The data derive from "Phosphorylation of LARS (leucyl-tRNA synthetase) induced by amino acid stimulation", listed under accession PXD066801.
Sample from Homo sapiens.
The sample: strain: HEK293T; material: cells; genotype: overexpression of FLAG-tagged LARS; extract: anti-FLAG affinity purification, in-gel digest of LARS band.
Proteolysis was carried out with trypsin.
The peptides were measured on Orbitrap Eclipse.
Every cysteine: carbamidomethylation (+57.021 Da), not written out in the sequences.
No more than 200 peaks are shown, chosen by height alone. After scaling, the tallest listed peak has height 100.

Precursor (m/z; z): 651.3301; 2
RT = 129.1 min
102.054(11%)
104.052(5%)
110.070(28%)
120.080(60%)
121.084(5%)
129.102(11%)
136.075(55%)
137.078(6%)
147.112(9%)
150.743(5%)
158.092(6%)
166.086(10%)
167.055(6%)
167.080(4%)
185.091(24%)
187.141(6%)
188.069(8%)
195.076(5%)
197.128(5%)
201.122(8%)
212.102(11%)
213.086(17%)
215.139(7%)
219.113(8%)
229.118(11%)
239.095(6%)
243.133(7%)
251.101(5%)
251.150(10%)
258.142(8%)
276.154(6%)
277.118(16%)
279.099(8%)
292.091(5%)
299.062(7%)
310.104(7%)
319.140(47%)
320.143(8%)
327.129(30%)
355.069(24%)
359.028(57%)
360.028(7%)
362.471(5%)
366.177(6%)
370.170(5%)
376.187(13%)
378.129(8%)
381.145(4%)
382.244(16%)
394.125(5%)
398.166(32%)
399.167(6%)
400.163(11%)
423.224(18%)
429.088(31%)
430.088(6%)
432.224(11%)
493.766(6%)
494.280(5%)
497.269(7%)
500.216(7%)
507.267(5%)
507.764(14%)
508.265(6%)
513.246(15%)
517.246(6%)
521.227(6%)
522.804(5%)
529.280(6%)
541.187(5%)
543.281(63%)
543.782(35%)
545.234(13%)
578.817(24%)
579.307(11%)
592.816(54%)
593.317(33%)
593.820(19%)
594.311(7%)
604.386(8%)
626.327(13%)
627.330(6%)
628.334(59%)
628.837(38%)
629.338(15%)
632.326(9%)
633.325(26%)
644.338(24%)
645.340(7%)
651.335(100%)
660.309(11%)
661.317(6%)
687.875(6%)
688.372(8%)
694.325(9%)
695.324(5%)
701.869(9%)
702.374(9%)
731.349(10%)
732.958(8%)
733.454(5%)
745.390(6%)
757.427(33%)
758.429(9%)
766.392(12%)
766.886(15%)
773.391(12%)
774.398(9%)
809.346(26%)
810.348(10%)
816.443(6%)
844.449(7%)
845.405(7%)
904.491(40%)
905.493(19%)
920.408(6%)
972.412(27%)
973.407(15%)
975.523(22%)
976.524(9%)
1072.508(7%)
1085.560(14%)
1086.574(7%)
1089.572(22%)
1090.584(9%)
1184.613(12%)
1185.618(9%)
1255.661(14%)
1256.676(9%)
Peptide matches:
1. DPNAFLFDHLL: high
Modified residues: none
Molecular formula: C62H88N14O17
Monoisotopic mass: 1300.6452 Da
Error: +0.4 ppm
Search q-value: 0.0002
Observed mass: 1300.646 Da
Termini: one end was not made by the enzyme
Assignments: 382.244 [y3]; 497.269 [y4]; 644.338 [y5]; 757.427 [y6]; 904.491 [y7]; 975.523 [y8]; 1089.572 [y9]; 213.086 [b2]; 327.129 [b3]; 398.166 [b4]; 545.234 [b5]; 920.408 [b8]; 626.327 [y5-H2O]; 195.076 [b2-H2O]; 310.104 [b3-NH3]; 381.145 [b4-NH3]; 185.091 [a2]; 370.170 [a4]; 366.177 [int(DHL)]; 376.187 [int(LFD)]; 400.163 [int(FDH)]; 513.246 [int(LFDH)]; 110.070 [immonium H]; 120.080 [immonium F]; 121.084 [immonium F isotope]; 399.167 [b4 isotope]; 627.330 [y5-H2O isotope]; 645.340 [y5 isotope]; 758.429 [y6 isotope]; 905.493 [y7 isotope]; 976.524 [y8 isotope]; 1090.584 [y9 isotope]